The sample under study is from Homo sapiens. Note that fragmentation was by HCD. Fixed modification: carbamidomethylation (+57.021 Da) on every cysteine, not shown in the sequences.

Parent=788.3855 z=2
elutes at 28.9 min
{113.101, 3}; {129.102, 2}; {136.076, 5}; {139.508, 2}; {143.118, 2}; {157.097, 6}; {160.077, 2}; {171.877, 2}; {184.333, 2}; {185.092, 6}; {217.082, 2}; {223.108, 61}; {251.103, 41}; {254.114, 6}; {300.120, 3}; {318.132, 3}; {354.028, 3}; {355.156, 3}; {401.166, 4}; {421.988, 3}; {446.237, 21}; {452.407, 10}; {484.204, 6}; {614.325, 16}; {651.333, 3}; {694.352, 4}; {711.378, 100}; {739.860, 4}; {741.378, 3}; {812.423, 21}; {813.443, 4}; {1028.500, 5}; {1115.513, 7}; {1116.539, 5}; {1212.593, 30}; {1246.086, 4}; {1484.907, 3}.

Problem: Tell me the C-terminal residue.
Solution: Arginine, symbol R.

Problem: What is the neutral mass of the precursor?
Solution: Subtract 1.00728 from the m/z and multiply the result by 2: 1574.756 Da.

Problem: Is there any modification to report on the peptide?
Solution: No, there is none to report.

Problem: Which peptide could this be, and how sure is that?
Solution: SYIPSSETPPAPSSR, secure

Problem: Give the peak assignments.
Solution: 446.237 = y4 | 614.325 = y6 | 711.378 = y7 | 812.423 = y8 | 1028.500 = y10 | 1212.593 = y12 | 251.103 = b2 | 694.352 = y7-NH3 | 223.108 = a2 | 157.097 = internal PS-CO | 185.092 = internal PS | 217.082 = internal SE | 300.120 = internal SET-H2O | 318.132 = internal SET | 401.166 = internal PSSE | 136.076 = imm. Y